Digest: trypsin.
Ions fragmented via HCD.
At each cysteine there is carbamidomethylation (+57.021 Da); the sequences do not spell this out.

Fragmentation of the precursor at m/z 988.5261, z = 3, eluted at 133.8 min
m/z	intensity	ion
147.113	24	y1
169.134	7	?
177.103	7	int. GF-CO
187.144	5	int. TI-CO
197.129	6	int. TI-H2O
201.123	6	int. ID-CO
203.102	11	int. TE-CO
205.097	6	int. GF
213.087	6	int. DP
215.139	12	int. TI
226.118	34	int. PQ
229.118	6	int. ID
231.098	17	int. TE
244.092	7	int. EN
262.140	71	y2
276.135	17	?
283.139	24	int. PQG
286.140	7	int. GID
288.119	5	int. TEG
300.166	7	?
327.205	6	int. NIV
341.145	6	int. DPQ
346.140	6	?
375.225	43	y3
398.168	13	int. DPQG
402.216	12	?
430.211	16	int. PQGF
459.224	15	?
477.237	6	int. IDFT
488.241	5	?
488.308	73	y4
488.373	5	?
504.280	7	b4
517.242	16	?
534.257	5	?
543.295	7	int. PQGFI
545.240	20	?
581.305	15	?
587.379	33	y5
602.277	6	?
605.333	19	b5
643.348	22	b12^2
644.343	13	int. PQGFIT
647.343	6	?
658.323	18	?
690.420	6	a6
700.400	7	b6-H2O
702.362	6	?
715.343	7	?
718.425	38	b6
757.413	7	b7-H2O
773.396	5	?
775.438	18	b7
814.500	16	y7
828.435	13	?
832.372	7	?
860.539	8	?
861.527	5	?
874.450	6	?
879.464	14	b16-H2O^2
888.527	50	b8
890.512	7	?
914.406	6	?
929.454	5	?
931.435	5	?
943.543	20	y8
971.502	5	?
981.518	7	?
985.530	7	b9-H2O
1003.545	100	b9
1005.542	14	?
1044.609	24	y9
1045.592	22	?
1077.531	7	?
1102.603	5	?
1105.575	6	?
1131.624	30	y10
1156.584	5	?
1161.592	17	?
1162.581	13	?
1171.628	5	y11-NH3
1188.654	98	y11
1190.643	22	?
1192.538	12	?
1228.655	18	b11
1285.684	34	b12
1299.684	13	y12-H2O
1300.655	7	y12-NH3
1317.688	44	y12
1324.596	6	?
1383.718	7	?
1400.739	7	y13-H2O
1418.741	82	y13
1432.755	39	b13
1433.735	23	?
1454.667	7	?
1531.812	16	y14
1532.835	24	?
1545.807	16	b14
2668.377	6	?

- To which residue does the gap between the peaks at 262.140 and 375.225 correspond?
  Spacing 113.085 -> leucine or isoleucine (L/I), residue mass 113.084.

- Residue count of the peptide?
  27 residues in total.

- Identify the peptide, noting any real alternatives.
  - KIDFTIGIDPQGFITEGSTENIVLIDK, probability 0.99

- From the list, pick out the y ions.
  y1, y2, y3, y4, y5, y7, y8, y9, y10, y11, y12, y13 and y14.